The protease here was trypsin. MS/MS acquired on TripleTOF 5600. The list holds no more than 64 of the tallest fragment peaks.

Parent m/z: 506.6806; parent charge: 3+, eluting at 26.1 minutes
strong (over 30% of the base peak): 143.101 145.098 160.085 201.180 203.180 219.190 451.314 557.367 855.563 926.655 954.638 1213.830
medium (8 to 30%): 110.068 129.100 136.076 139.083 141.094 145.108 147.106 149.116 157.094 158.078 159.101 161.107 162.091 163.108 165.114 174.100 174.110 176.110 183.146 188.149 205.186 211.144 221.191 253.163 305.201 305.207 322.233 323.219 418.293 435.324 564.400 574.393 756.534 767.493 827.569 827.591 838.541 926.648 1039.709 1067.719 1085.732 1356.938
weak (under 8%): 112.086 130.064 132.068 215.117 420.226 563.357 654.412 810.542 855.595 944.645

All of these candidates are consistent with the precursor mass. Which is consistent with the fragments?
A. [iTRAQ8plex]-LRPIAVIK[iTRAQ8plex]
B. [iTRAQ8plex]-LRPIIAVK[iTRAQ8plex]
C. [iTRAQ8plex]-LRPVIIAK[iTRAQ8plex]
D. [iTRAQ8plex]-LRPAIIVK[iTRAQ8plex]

A
Matching the b and y ions to the spectrum gives 8 for A, 5 for B, 5 for C and 6 for D.

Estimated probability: 0.98
Peak identities: b5+ 855.563, b6+ 954.638, b2-NH3+ 557.367, y1+ 451.314, b1+ 418.293, a5+ 827.569, y2+ 564.400, b5-NH3+ 838.541, b2+ 574.393, b7+ 1067.719, b4-NH3+ 767.493, b3-NH3+ 654.412, y6+ 944.645, immonium R-NH3 112.086